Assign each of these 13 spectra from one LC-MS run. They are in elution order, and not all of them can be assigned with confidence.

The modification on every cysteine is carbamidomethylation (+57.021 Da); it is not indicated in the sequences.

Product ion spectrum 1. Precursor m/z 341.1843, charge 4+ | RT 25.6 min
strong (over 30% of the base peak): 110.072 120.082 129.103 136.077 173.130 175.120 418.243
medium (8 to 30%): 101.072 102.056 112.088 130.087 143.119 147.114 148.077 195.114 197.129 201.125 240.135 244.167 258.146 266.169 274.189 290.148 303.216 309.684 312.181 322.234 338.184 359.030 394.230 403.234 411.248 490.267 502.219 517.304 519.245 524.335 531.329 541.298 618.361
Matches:
1. KEEDQLSIDRK at M+1 [99%]
Mods: none; Bond coverage: 7 of 10; Organism: Candida albicans; Observed mass: 1360.708 Da (M+1 peak)
Interpreted peaks:
147.114  y1 +K
303.216  y2 +R
418.243  y3 +D
531.329  y4 +I
266.169  y4++
618.361  y5 +S
309.684  y5++
258.146  b2 +KE
502.219  b4 +ED
129.103  y1-H2O
130.087  y1-NH3
240.135  b2-H2O
101.072  Q immonium
102.056  E immonium
112.088  R-NH3 immonium

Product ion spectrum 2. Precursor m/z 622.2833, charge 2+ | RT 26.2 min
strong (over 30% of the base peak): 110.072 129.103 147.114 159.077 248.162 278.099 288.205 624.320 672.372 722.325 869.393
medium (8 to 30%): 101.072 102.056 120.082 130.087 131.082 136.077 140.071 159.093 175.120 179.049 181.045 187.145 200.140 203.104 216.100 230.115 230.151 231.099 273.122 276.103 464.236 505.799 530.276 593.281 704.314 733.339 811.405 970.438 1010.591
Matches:
1. TGNTFEESETK at M+1 [99%]
Mods: none; Bond coverage: 8 of 10; Organism: Candida albicans; Observed mass: 1242.552 Da (M+1 peak)
Interpreted peaks:
147.114  y1 +K
248.162  y2 +T
464.236  y4 +SE
593.281  y5 +E
722.325  y6 +E
869.393  y7 +F
970.438  y8 +T
159.077  b2 +TG
273.122  b3 +N
129.103  y1-H2O
130.087  y1-NH3
230.151  y2-H2O
704.314  y6-H2O
131.082  a2
102.056  E immonium
120.082  F immonium

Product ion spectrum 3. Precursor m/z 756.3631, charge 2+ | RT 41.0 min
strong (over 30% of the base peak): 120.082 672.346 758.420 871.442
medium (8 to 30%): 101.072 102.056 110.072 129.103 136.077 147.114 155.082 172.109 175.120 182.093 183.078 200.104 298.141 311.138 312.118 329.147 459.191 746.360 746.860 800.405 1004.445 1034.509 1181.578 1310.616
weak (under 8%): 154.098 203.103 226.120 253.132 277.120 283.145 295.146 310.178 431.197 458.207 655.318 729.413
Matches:
1. QAEFYAQPQSGQR at M+2 [99%]
Mods: none; Bond coverage: 7 of 12; Organism: Candida albicans; Observed mass: 1510.712 Da (M+2 peak)
Interpreted peaks:
175.120  y1 +R
672.346  y6
800.405  y7 +Q
871.442  y8 +A
1034.509  y9 +Y
1181.578  y10 +F
1310.616  y11 +E
200.104  b2 +QA
329.147  b3 +E
655.318  y6-NH3
182.093  b2-H2O
183.078  b2-NH3
311.138  b3-H2O
312.118  b3-NH3
458.207  b4-H2O
459.191  b4-NH3
101.072  a1
172.109  a2
746.360  prec-H2O++
226.120  internal-QP
277.120  internal-EF
102.056  E immonium
120.082  F immonium
136.077  Y immonium
746.860  prec-H2O++ isotope

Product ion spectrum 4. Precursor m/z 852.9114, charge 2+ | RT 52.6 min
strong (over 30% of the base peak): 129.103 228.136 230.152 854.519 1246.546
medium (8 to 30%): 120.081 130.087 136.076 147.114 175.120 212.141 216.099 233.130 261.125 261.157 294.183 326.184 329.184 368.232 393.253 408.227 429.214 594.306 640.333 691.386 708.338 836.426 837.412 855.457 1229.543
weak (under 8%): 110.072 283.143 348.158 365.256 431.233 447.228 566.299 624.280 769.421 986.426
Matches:
1. INTKPYGDNNEYFK at M+2 [90%]
Mods: none; Bond coverage: 6 of 13; Organism: Candida albicans; Observed mass: 1703.808 Da (M+2 peak)
Interpreted peaks:
147.114  y1 +K
294.183  y2 +F
986.426  y8
1246.546  y10 +PY
228.136  b2 +IN
329.184  b3 +T
129.103  y1-H2O
130.087  y1-NH3
1229.543  b11-NH3
120.081  F immonium
136.076  Y immonium

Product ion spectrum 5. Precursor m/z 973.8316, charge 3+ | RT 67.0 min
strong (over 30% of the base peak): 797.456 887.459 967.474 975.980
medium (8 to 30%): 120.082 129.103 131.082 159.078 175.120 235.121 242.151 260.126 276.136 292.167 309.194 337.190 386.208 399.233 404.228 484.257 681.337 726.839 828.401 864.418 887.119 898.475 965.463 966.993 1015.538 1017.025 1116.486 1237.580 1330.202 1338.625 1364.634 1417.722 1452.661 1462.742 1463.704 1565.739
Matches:
1. SATPGSSTSIPHPHVTSADYKPPVTIDR at M+1 [90%]
Mods: none; Bond coverage: 8 of 27; Organism: Candida albicans; Observed mass: 2918.473 Da (M+1 peak)
Interpreted peaks:
175.120  y1 +R
797.456  y7
399.233  y7++
1462.742  y13
898.475  y16++ +PHV
966.993  y17++ +H
1015.538  y18++ +P
1330.202  y25++
159.078  b2 +SA
260.126  b3 +T
386.208  y3-NH3
131.082  a2

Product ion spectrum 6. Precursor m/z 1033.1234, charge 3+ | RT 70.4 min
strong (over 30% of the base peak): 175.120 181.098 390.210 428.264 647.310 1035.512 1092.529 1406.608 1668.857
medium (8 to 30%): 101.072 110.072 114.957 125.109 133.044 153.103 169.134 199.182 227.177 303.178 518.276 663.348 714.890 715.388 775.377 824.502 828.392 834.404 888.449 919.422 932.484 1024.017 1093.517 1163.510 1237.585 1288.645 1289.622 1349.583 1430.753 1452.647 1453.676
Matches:
1. LLENHPLDCPVCDQGGECDLQEQSQR [99%]
Mods: only the fixed ones; Precursor error: +4.8 ppm; Bond coverage: 14 of 25; Organism: Candida albicans; Observed mass: 3096.348 Da; Specificity: one end was not made by the enzyme
Interpreted peaks:
175.120  y1 +R
303.178  y2 +Q
390.210  y3 +S
518.276  y4 +Q
647.310  y5 +E
775.377  y6 +Q
888.449  y7 +L
1163.510  y9 +CD
1349.583  y11 +GE
1406.608  y12 +G
227.177  b2 +LL
932.484  b8
1092.529  b9 +C
1288.645  b11 +PV
199.182  a2
101.072  Q immonium
110.072  H immonium
133.044  C(cam) immonium

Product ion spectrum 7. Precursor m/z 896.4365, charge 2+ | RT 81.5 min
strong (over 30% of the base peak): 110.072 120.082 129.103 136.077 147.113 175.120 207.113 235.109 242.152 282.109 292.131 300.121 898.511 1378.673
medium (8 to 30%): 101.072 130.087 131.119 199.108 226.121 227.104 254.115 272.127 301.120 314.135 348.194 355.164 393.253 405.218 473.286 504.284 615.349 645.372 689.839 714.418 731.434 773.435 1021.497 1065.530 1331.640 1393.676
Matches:
1. QGDVFDDEAVVGPQVSK at M+2 [50%]
Observed mass: 1790.858 Da (M+2 peak)
Interpreted peaks:
147.113  y1 +K
615.349  y6
714.418  y7 +V
301.120  b3 +QGD
129.103  y1-H2O
130.087  y1-NH3
101.072  a1
120.082  F immonium

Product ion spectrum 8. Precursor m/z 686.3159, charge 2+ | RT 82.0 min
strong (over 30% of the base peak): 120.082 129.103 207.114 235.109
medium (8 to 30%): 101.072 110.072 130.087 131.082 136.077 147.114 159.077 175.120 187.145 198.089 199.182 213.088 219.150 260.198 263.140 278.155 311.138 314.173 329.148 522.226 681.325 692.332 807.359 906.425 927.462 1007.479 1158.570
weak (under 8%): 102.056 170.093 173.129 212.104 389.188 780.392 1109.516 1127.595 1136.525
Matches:
1. SFETVDGLDEMK at M+1 [99%]
Mods: none; Bond coverage: 8 of 11; Organism: Candida albicans; Observed mass: 1370.617 Da (M+1 peak)
Interpreted peaks:
147.114  y1 +K
278.155  y2 +M
522.226  y4 +DE
692.332  y6 +GL
807.359  y7 +D
906.425  y8 +V
1007.479  y9 +T
1136.525  y10 +E
235.109  b2 +SF
129.103  y1-H2O
130.087  y1-NH3
389.188  y3-H2O
207.114  a2
102.056  E immonium
120.082  F immonium

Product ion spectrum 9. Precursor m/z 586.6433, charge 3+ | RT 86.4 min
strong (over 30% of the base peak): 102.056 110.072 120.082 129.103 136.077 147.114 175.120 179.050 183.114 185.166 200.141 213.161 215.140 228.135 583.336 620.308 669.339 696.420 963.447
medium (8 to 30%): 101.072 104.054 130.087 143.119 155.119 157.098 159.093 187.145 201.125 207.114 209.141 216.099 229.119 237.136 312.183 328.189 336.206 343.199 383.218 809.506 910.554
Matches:
1. NLTNEGSMTIISIAHR at M+1 [98%]
Mods: none; Bond coverage: 8 of 15; Organism: Candida albicans; Observed mass: 1756.908 Da (M+1 peak)
Interpreted peaks:
175.120  y1 +R
312.183  y2 +H
383.218  y3 +A
583.336  y5 +SI
696.420  y6 +I
809.506  y7 +I
910.554  y8 +T
228.135  b2 +NL
200.141  a2
102.056  E immonium
104.054  M immonium
110.072  H immonium

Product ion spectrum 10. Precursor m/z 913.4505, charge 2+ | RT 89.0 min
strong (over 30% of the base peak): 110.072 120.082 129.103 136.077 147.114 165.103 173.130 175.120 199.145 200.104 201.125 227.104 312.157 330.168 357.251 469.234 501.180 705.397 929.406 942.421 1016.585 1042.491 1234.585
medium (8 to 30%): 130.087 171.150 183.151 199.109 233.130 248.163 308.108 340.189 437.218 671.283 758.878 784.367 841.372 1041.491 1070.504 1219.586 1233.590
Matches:
1. TVEYLNNDDGLTEITK at M+1 [85%]
Mods: none; Bond coverage: 5 of 15; Organism: Candida albicans; Observed mass: 1824.886 Da (M+1 peak)
Interpreted peaks:
147.114  y1 +K
248.163  y2 +T
1219.586  y11
201.125  b2 +TV
330.168  b3 +E
129.103  y1-H2O
130.087  y1-NH3
312.157  b3-H2O
173.130  a2
136.077  Y immonium

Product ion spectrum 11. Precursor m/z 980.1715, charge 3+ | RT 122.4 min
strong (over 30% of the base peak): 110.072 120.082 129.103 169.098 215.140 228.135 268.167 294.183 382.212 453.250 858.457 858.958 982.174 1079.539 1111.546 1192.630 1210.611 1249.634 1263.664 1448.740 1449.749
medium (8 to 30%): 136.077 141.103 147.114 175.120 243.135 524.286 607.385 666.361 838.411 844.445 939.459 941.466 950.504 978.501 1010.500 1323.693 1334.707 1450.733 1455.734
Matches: no confident match
Observed mass: 2937.493 Da

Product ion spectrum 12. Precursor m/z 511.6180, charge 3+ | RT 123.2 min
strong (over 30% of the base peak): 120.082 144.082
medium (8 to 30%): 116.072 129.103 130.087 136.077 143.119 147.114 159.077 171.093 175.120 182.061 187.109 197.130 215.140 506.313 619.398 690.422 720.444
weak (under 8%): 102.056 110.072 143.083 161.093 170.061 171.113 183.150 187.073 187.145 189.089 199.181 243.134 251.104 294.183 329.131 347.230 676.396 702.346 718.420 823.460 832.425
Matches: no reliable match
Observed mass: 1531.832 Da

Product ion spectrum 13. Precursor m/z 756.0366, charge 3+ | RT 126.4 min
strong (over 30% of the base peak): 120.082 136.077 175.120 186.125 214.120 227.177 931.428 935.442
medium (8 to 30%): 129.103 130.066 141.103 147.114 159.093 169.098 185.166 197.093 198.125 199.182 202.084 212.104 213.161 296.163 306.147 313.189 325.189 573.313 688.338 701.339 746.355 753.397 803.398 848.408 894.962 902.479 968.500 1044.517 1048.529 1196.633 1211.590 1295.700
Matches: not identified
Observed mass: 2265.088 Da

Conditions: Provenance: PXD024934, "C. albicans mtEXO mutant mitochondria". The sample material stems from Candida albicans. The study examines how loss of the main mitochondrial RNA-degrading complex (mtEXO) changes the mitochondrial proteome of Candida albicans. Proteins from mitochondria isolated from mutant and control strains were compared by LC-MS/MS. The sample: material: isolated mitochondria; extract: FASP trypsin digest. Digestion of the proteins employed trypsin. The peptide ions were fragmented by HCD; the mass spectrometer was LTQ Orbitrap Elite.